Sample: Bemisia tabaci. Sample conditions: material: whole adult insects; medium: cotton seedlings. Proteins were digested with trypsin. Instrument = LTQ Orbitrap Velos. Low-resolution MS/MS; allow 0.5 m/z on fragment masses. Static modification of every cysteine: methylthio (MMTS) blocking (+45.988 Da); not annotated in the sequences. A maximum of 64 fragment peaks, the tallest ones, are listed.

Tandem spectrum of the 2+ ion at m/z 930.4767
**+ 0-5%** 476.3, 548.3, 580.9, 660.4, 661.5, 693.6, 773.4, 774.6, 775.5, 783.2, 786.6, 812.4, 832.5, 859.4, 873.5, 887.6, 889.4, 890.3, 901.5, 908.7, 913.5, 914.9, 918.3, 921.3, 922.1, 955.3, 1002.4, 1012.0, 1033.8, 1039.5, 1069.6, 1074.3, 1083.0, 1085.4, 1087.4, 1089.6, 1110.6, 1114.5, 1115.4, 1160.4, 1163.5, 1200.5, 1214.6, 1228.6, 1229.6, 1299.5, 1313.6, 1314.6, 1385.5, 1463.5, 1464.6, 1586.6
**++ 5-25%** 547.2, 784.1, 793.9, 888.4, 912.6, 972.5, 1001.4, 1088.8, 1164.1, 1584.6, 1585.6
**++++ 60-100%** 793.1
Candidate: FQPSTANLLDLLAEN[Deamidated]GR, 0.90
Elemental formula: C81H130N22O28
Explained intensity: 58%
Cleavages seen: 9 of 16
What each peak is: 793.1 (y15^2), 1584.6 (y15), 1585.6 (y15 isotope), 888.4 (y8), 1001.4 (y9), 972.5 (b9), 547.2 (y5), 660.4 (y6), 1002.4 (y9 isotope), 1228.6 (y11), 773.4 (y7), 889.4 (y8 isotope), 1229.6 (y11 isotope), 1114.5 (y10), 1299.5 (y12), 1313.6 (b12), 1314.6 (b12 isotope), 859.4 (b8), 548.3 (y5 isotope), 661.5 (y6 isotope)